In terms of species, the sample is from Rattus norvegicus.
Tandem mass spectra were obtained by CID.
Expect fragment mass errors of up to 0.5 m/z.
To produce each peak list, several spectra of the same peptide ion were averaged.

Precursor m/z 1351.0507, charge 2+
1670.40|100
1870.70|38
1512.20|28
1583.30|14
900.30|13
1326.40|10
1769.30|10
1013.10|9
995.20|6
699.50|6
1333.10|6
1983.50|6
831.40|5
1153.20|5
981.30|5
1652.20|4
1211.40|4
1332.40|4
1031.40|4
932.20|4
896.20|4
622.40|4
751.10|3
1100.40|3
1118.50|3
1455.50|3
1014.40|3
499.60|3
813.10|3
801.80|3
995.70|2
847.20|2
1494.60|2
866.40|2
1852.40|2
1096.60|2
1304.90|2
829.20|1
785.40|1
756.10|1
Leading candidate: EQFIEAITVSAGEDDDDDEC[Carbamidomethyl]GEEK
Estimated probability: 99%
Elemental formula: C109H165N27O51S
Calculated mass: 2700.0868 Da
Protein: Sodium/calcium exchanger 1 (Slc8a1, Q01728)
Taxon: Rattus norvegicus
Stretches of unproven order: E1-A6, E19-K24
Peak identities: y15 at 1670.40, y17 at 1870.70, y13 at 1512.20, y14 at 1583.30, y11 at 1326.40, y16 at 1769.30, b9-H2O at 1013.10, y18 at 1983.50, b7 at 831.40, y8 at 981.30, y10 at 1211.40, b9 at 1031.40, b8 at 932.20, y6 at 751.10, b10-H2O at 1100.40, b10 at 1118.50, y12 at 1455.50, b9-NH3 at 1014.40, b7-H2O at 813.10